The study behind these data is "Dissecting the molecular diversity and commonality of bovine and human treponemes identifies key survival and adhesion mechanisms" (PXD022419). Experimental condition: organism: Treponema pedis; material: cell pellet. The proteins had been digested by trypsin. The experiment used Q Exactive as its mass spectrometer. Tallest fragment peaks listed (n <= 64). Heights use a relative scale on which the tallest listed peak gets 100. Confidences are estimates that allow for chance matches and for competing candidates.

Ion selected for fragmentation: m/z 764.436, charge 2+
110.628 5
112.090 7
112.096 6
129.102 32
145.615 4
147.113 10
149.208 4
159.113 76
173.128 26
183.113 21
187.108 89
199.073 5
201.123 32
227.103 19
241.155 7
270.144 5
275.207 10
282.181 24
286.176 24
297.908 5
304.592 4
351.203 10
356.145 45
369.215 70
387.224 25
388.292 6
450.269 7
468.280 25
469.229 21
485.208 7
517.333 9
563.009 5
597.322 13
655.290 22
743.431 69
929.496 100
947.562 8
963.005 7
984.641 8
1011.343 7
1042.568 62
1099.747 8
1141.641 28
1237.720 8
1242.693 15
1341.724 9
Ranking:
#1 SVVTVIGEPEELKK - confident, 99%
Modified residues: none
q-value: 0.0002
Measured neutral mass: 1526.857 Da
Order not shown by the fragments: S1-V2, G7-E8, P9-E10
What each peak is:
  929.50 y8
  187.11 b2
  159.11 a2
  369.22 b4-H2O
  743.43 y6
  1042.57 y9
  356.15 internal-EPE
  201.12 internal-VT
  129.10 y1-H2O
  1141.64 y10
  173.13 internal-VT-CO
  468.28 b5-H2O
  387.22 b4
  286.18 b3
  469.23 internal-PEEL
  183.11 internal-VT-H2O
  227.10 internal-EP
  1242.69 y11
  597.32 internal-PEELK
  275.21 y2
  147.11 y1
  517.33 y4
  388.29 y3